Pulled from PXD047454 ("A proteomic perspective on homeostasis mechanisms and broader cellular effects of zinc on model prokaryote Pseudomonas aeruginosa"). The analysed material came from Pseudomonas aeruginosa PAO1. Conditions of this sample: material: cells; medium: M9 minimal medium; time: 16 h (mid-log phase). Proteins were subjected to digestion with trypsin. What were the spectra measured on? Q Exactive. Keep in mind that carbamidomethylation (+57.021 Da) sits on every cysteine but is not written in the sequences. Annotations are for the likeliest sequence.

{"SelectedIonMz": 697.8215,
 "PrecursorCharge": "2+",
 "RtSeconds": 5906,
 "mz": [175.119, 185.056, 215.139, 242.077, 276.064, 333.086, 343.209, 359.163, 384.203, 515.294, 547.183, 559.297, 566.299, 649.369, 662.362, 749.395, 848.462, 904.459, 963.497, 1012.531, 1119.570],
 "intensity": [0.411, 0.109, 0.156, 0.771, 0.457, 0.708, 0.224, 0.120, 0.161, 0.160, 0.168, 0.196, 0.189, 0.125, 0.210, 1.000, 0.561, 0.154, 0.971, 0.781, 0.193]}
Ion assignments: y1 (175.12), y3 (343.21), y5 (515.29), y6 (662.36), y7 (749.40), y8 (848.46), y9 (963.50), y11 (1119.57), b2 (276.06), b3 (333.09), b5 (547.18)
Possible peptides:
* DCGVDVSFTAPAR, probability 99%
Mods: only the fixed ones | Precursor mass error: -0.8 ppm | Bonds covered: 9 of 12 | Protein: Short-chain fatty acid transporter (PA2002, Q9I2A7) | Residues: 231-243 | Observed mass: 1393.628 Da | Order not fixed by the main ion series: D1-C2, T9-A10, P11-A12